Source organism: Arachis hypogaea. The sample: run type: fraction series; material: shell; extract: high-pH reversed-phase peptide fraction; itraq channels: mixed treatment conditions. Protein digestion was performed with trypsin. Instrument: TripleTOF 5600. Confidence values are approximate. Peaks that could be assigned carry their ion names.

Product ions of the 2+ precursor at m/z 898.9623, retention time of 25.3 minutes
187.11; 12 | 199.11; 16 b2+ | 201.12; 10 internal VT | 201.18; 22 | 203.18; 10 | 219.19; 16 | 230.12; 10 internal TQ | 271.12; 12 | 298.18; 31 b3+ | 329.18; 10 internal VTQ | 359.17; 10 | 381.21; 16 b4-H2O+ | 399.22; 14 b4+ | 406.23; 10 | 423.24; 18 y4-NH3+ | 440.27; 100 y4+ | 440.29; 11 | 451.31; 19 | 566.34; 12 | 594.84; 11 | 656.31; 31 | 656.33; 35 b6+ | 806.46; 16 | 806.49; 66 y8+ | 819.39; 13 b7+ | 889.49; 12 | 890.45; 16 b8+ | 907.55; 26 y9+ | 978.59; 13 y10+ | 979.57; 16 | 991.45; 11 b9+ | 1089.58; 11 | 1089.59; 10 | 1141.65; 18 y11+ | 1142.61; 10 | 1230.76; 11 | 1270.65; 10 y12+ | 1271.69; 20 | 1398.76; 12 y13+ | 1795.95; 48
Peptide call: (ac)-GVVTQEYATPVAVPPAR, probability 99%
Modifications: acetylation on the N-terminus; Chemical formula: C81H129N21O25; Monoisotopic mass: 1795.9468 Da; Precursor error: -20.5 ppm; Protein: Bet v I/Major latex protein domain-containing protein (Ahy_Scaffold6g108207, A0A444WPL4); Residues: 2-18; Species: Arachis hypogaea; Neutral mass: 1795.910 Da; Residues whose order the peaks leave open: G1-V2, P10-V13, P14-R17